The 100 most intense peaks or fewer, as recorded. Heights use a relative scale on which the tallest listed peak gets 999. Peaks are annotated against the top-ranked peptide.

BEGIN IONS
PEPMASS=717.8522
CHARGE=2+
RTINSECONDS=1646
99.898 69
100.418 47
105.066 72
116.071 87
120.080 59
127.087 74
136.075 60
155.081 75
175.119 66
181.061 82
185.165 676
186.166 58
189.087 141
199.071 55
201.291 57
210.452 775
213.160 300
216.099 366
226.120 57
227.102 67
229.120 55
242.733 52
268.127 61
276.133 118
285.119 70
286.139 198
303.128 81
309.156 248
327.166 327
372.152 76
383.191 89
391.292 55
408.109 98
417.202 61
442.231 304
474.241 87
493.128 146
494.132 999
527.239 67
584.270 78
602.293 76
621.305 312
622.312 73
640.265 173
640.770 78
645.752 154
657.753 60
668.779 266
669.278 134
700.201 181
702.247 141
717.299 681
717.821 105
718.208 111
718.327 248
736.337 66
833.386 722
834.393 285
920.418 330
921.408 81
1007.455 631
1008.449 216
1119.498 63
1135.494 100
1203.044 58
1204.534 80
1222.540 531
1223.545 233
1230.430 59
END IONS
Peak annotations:
ion	m/z
imm F	120.080
y1	175.119
a2	185.165
a2 iso1	186.166
b2	213.160
int(SQS-H2O)	285.119
int(SQS)	303.128
y7^2	417.202
y4	474.241
y5	621.305
y5 iso1	622.312
y6	736.337
y7	833.386
y7 iso1	834.393
y8	920.418
y9	1007.455
y10	1135.494
y11-H2O	1204.534
y11	1222.540
y11 iso1	1223.545
ID: VISQSSPDFNNAR - confident
PTMs: none
Calculated mass: 1433.6899 Da
Mass error: -0.0 ppm
Bond coverage: 9 of 12
Source protein: FAD-binding PCMH-type domain-containing protein (DDB_G0269892, Q55CU9)
Protein's organism: Dictyostelium discoideum
Order not shown by the fragments: V1-I2, N10-A12

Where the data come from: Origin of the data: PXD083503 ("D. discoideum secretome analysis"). Derived from Dictyostelium discoideum. Sample details: material: culture supernatant (secretome); treatment: starvation; time: 6 h; medium: phosphate buffer-sorbitol with 100 µM CaCl2. Proteolysis: trypsin. Acquired on Q Exactive.